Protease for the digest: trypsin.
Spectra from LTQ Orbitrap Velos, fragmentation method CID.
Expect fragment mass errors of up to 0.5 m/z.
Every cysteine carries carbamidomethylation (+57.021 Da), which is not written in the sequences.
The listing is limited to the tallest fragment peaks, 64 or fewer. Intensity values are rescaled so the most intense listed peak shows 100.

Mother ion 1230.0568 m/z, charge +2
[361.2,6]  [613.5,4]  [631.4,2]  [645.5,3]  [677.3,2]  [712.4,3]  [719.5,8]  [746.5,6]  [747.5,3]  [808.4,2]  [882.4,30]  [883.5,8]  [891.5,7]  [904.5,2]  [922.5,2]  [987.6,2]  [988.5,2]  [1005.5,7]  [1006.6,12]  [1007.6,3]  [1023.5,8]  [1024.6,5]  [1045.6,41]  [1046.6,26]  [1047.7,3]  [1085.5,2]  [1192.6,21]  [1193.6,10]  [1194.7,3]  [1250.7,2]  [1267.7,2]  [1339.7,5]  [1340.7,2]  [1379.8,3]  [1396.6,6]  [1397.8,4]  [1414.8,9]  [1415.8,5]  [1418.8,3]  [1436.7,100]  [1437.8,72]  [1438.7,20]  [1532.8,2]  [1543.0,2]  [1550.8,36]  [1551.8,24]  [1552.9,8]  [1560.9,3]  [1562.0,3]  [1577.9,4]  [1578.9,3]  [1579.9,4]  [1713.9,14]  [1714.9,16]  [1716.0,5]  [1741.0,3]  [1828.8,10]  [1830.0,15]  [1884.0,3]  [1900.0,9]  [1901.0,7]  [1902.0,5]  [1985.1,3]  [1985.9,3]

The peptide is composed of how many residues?
The peptide has 19 residues.

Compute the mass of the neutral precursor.
Neutral mass: 2458.099 Da; formula: (m/z − 1.00728) × 2.

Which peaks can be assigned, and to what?
361.2 [y2]; 719.5 [y5]; 882.4 [y6]; 1045.6 [y7]; 1192.6 [y8]; 1339.7 [y9]; 1436.7 [y10]; 1550.8 [y11]; 1713.9 [y12]; 1828.8 [y13]; 1900.0 [y14]; 631.4 [b6]; 746.5 [b7]; 1023.5 [b9]; 1267.7 [b11]; 1414.8 [b12]; 1577.9 [b13]; 1741.0 [b14]; 1418.8 [y10-H2O]; 1532.8 [y11-H2O]; 613.5 [b6-H2O]; 891.5 [b8-H2O]; 1005.5 [b9-H2O]; 1006.6 [b9-NH3]; 1250.7 [b11-NH3]; 1560.9 [b13-NH3]; 747.5 [b7 isotope]; 883.5 [y6 isotope]; 1007.6 [b9-NH3 isotope]; 1024.6 [b9 isotope]; 1046.6 [y7 isotope]; 1193.6 [y8 isotope]; 1340.7 [y9 isotope]; 1415.8 [b12 isotope]; 1437.8 [y10 isotope]; 1551.8 [y11 isotope]; 1578.9 [b13 isotope]; 1714.9 [y12 isotope]; 1901.0 [y14 isotope]

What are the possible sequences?
TPITFADYNPFFYYNEDWR
Probability correct: 99%

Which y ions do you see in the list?
y2, y5, y6, y7, y8, y9, y10, y11, y12, y13 and y14.

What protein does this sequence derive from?
Uncharacterized protein (mhp493, Q600G2, Mesomycoplasma hyopneumoniae), residues 1347 to 1365.

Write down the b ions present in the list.
b6, b7, b9, b11, b12, b13 and b14.

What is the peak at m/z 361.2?
m/z 361.2 is y2: the last 2 residues (WR), charge 1+.